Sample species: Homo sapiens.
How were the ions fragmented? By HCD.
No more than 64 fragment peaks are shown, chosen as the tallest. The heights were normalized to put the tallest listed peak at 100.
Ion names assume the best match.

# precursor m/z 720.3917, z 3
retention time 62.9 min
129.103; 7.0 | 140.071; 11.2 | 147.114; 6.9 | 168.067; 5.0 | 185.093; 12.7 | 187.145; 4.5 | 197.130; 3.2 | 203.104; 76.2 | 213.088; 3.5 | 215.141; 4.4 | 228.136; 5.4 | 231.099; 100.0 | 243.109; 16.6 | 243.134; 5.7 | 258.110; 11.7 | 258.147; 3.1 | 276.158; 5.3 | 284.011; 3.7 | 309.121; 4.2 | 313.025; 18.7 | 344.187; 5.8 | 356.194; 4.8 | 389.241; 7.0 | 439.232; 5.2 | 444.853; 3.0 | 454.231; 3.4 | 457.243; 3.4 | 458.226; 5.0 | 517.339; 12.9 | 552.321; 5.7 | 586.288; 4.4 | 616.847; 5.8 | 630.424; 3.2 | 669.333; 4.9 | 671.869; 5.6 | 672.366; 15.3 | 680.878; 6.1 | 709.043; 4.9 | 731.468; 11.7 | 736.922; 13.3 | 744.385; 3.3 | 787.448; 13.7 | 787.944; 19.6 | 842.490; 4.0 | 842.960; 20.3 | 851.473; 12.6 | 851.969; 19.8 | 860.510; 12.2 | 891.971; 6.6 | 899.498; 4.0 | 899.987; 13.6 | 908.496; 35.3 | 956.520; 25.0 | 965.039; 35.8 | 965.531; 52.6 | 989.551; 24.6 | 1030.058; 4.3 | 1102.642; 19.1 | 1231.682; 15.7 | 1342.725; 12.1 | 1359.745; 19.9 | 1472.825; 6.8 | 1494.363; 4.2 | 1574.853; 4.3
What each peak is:
ion	m/z
y2 +KE	276.158
y3 +L	389.241
y4 +K	517.339
y5 +L	630.424
y6 +T	731.468
y7 +E	860.510
y8 +E	989.551
y9 +L	1102.642
y10 +E	1231.682
y11 +Q	1359.745
y12 +I	1472.825
y12²⁺	736.922
y13²⁺ +T	787.448
y14²⁺ +Q	851.473
y15²⁺ +N	908.496
y16²⁺ +L	965.039
b2 +TE	231.099
b3 +L	344.187
b4 +N	458.226
b5 +Q	586.288
y2-H2O	258.147
y7-H2O	842.490
y11-NH3	1342.725
y11-NH3²⁺	671.869
y14-NH3²⁺	842.960
y15-H2O²⁺	899.498
y15-NH3²⁺	899.987
y16-NH3²⁺	956.520
b2-H2O	213.088
b6-H2O	669.333
a2	203.104
int TI-CO	187.145
int TI-H2O	197.130
int TI	215.141
int LN	228.136
int NQ	243.109
int EL	243.134
int QE	258.110
int LNQ	356.194
int LNQT	457.243
y13²⁺ isotope	787.944
y14²⁺ isotope	851.969
Candidates:
  TELNQTIQELEETLKLKE (prob. 0.99)
Modified residues: none
Formula: C93H159N23O35
Backbone bonds with an ion: 15 of 17
Protein's organism: Homo sapiens